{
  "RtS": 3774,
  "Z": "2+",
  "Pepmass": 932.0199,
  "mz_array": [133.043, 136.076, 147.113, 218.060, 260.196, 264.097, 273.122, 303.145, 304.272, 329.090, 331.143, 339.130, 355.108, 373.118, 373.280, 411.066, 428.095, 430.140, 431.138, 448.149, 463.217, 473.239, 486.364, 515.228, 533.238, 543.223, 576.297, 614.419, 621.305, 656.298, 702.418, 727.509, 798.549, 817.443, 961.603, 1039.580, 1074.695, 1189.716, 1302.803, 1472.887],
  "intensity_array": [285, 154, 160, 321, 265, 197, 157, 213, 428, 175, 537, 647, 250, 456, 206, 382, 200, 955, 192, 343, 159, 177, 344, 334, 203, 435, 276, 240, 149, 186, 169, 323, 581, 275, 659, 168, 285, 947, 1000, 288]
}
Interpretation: ETC[Carbamidomethyl]GILDLYALQLLLK [secure, 99%]
Modified residues: carbamidomethylation on C3
Chemical formula: C85H143N19O25S
Precursor error: +1.6 ppm
Share of listed intensity explained: 67%
Bond coverage: 13 of 15
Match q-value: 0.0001
Source protein: aspartyl aminopeptidase (TGGT1_297970, S7UJV5)
Residues: 477-492
Organism: Toxoplasma gondii
Matched peaks:
1302.803,y11
430.140,b4-H2O
1189.716,y10
961.603,y8
798.549,y7
331.143,internal C[Carbamidomethyl]GI
373.118,b3-H2O
543.223,b5-H2O
486.364,y4
448.149,b4
727.509,y6
218.060,internal C[Carbamidomethyl]G
1472.887,y13
133.043,C(cam) immonium
1074.695,y9
260.196,y2
614.419,y5
373.280,y3
656.298,b6-H2O
147.113,y1
463.217,internal DLYA
136.076,Y immonium

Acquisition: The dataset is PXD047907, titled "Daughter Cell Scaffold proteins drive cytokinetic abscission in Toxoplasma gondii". Sample organism: Toxoplasma gondii GT1. The sample: material: tachyzoites. Cleavage enzyme: trypsin. Note that the instrument was Q Exactive.